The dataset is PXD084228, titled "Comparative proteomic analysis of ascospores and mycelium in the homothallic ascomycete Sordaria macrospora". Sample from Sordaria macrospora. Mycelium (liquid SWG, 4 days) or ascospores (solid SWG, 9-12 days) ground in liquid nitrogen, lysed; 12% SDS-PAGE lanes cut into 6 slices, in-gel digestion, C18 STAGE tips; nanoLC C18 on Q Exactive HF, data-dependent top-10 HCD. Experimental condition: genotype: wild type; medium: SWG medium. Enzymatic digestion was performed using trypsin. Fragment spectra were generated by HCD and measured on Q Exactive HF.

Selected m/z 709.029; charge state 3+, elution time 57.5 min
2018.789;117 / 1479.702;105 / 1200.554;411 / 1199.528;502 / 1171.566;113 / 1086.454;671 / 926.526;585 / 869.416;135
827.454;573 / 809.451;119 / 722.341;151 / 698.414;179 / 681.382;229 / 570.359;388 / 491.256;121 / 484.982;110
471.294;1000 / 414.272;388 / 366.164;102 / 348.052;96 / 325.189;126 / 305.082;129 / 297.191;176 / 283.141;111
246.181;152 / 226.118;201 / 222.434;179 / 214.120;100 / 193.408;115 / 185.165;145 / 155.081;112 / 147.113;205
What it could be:
* GDILGHEFC(+57.02)GIVEQVGPAVK | 99%
Mods: carbamidomethylation on C9
Elemental formula: C94H149N25O29S
Calculated monoisotopic mass: 2124.0674 Da
Protein match: Alcohol dehydrogenase-like N-terminal domain-containing protein (SMACR_05859, A0A8S8ZFX1)
Protein positions: 94-113
Protein's organism: Sordaria macrospora
Residues whose order the peaks leave open: G1-E7, C9-G10, P17-A18
Peak assignments: 147.113 (y1) | 246.181 (y2) | 414.272 (y4) | 471.294 (y5) | 570.359 (y6) | 698.414 (y7) | 827.454 (y8) | 926.526 (y9) | 722.341 (b7) | 869.416 (b8) | 1086.454 (b10) | 1199.528 (b11) | 681.382 (y7-NH3) | 809.451 (y8-H2O) | 155.081 (int(GP)) | 226.118 (int(GPA))